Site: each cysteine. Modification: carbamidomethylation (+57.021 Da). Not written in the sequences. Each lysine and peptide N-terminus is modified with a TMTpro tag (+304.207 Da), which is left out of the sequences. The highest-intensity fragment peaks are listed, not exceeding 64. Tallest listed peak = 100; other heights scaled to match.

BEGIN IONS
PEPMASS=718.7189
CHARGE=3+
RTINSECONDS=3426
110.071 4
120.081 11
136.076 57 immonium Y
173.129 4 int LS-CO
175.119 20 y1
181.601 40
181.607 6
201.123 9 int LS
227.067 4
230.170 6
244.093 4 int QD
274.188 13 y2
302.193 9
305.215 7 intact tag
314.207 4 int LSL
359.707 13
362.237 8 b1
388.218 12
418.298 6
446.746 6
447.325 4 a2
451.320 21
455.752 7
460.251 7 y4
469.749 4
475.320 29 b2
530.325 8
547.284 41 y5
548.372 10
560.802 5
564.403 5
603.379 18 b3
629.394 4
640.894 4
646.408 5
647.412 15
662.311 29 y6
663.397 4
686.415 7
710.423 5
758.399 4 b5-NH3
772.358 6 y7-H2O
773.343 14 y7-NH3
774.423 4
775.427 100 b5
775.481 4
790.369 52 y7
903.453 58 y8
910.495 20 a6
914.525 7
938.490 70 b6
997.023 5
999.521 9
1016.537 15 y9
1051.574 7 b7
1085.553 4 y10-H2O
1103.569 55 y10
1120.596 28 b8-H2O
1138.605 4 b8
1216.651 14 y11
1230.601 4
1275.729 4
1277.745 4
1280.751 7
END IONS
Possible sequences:
1. GIQDGYLSLLQDSGEVR, 99%
PTMs: only the fixed ones
Molecular formula: C87[13C]7H153N23[15N]2O32
Calculated monoisotopic mass: 2153.1289 Da
Precursor mass error: +2.8 ppm
Share of listed intensity explained: 73%
Bond coverage: 14 of 16
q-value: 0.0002
Source protein: Eukaryotic translation initiation factor 5A-1 (Eif5a, P63242)
Position in protein: 93-109
Protein's organism: Mus musculus
Specificity: one end was not made by the enzyme
Order not fixed by the main ion series: D4-G5, G14-E15

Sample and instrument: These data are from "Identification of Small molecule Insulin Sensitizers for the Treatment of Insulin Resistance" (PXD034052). The sample comes from Mus musculus. The study develops a luminescence-based high-throughput assay for GLUT4 translocation and identifies a small-molecule insulin sensitizer that acts through Unc119 proteins, independently of PPAR. Proteomics samples were TMTpro 16-plex labelled, pooled and fractionated, so each run holds a mix of conditions. Recorded for this sample: multiplex: pooled TMTpro-16plex channels of mixed experimental conditions. Cleaved with trypsin. Measured on Orbitrap Eclipse (HCD).